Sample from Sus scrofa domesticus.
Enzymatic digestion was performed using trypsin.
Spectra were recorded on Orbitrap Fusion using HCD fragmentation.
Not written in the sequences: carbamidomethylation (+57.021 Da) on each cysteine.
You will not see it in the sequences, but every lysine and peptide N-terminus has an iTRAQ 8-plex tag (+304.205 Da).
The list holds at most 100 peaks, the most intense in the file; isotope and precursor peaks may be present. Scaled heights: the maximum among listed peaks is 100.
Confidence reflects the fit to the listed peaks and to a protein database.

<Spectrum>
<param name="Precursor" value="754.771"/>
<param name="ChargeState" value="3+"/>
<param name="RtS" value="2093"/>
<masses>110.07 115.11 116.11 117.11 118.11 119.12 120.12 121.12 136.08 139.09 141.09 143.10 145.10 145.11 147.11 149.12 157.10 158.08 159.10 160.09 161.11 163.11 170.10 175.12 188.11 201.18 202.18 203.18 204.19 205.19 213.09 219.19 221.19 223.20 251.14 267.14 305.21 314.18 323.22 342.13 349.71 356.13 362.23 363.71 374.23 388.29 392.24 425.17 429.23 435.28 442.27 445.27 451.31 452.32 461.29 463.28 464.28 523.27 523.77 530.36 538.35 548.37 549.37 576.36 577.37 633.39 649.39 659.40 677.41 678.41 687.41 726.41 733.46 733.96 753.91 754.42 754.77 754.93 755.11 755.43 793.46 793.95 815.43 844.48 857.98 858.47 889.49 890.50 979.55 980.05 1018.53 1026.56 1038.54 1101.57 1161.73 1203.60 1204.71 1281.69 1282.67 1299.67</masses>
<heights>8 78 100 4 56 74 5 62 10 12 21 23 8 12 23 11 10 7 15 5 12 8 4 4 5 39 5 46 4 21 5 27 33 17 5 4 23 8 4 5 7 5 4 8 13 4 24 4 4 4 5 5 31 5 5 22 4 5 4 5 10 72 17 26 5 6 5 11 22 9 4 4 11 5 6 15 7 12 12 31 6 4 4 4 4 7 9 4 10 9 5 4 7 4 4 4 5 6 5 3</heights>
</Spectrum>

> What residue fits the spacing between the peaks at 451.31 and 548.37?
Between the peaks lies a gap of 97.06, matching proline (P), for which the residue mass is 97.05.

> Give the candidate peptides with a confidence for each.
SALTPDETYKPK
Conf.: 99%

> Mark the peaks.
116.11 = reporter ion; 115.11 = reporter ion; 119.12 = reporter ion; 548.37 = y2; 121.12 = reporter ion; 118.11 = reporter ion; 451.31 = y1; 576.36 = b3; 392.24 = b1; 463.28 = b2; 677.41 = b4; 549.37 = y2 iso1; 755.11 = precursor+++ iso1; 659.40 = b4-H2O; 136.08 = Imm-Y; 678.41 = b4 iso1; 889.49 = b6; 1038.54 = internal PDETYK; 754.77 = precursor+++; 858.47 = b10++ iso1; 793.46 = y8++; 577.37 = b3 iso1; 530.36 = y2-H2O; 342.13 = internal PDE; 445.27 = b2-H2O; 120.12 = reporter ion; 1018.53 = b7; 452.32 = y1 iso1; 435.28 = a2; 687.41 = y6++; 857.98 = b10++; 464.28 = b2 iso1; 890.50 = b6 iso1; 1101.57 = b8-H2O; 117.11 = reporter ion

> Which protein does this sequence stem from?
Albumin (ALB, P08835), residues 512 to 523 (other genes whose proteins hold it: 25).

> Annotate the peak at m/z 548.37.
The peak at m/z 548.37 is the ion y2, which here means the last 2 residues (PK), charge 1+.

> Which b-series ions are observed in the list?
b1, b2, b3, b4, b6, b7 and b10.